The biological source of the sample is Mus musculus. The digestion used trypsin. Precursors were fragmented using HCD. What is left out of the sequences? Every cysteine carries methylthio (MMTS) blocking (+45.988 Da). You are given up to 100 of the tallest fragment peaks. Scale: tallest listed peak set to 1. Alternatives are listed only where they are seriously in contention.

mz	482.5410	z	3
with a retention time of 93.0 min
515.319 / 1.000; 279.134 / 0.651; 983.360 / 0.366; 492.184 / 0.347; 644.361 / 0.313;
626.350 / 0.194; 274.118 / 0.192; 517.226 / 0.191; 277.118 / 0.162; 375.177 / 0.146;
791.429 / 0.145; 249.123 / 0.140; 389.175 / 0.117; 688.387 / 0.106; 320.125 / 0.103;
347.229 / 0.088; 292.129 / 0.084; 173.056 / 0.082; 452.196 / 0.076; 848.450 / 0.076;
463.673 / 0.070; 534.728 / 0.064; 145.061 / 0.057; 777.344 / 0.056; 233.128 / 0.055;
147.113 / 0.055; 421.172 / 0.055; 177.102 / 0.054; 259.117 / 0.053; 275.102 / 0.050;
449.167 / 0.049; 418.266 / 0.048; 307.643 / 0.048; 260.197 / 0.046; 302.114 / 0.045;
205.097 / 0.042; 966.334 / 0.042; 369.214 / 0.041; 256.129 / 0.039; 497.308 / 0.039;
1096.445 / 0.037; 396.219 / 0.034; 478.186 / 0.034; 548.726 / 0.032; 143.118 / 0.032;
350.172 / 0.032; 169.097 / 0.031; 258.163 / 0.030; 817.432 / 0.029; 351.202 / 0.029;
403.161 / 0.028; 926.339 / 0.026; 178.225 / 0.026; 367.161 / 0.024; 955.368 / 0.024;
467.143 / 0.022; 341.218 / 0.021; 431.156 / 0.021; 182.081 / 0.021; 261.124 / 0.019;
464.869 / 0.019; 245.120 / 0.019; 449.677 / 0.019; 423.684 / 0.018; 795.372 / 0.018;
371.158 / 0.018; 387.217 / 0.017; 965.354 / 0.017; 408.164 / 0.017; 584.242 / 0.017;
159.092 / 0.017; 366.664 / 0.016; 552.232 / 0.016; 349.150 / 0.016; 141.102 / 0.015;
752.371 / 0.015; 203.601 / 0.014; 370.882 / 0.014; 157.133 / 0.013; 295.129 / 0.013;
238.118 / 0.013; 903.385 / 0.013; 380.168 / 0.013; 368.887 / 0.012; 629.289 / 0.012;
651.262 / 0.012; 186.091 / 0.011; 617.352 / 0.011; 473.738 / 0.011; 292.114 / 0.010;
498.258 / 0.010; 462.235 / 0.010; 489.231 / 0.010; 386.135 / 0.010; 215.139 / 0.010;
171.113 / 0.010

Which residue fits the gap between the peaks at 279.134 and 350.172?
With a residue mass of 71.037, alanine (A) matches the gap of 71.038.

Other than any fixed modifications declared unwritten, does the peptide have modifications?
No.

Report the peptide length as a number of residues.
12 residues in total.

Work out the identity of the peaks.
182.081 y1
279.134 y2
350.172 y3
517.226 b4
259.117 b4(2+)
307.643 b5(2+)
777.344 b6
926.339 b7
463.673 b7(2+)
983.360 b8
492.184 b8(2+)
1096.445 b9
548.726 b9(2+)
584.242 b10(2+)
261.124 y2-18
371.158 b3-18
380.168 b6-18(2+)
965.354 b8-18
966.334 b8-17
489.231 a4
955.368 a8
467.143 int(PYCG)
651.262 int(PYCGIA)

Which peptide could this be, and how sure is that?
HHNQPYCGIAPY (confidence 99%)

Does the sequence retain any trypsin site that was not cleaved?
None.

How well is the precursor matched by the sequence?
Computed m/z 482.5412, giving -0.3 ppm error.

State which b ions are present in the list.
b4, b5, b6, b7, b8, b9 and b10.